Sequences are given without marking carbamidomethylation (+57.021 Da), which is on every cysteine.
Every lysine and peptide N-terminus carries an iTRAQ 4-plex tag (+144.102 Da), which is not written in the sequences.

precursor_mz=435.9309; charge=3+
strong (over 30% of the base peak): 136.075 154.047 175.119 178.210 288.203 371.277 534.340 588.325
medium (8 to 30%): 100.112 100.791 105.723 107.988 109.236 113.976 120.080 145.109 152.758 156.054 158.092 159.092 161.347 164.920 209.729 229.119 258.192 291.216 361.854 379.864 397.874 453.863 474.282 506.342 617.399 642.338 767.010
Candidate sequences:
1. LLYLANWIR, 0.99
Formula: C61[13C]3H100N15[15N]O13
Theoretical neutral mass: 1304.7727 Da
Cleavages seen: 7 of 8
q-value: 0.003
From protein: ER lumen protein-retaining receptor 3 (Kdelr3, Q8R1L4)
Protein positions: 160-168
Organism: Mus musculus
Assigned peaks: 136.08 (immonium Y), 145.11 (cleaved tag), 158.09 (y1-NH3), 159.09 (immonium W), 175.12 (y1), 258.19 (b1), 288.20 (y2), 371.28 (b2), 474.28 (y3), 506.34 (a3), 534.34 (b3), 588.33 (y4), 642.34 (y5-NH3)

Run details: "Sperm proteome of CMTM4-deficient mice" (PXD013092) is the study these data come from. In terms of species, the sample is from Mus musculus. The peptides come from proteins digested with trypsin. Measured on Q Exactive.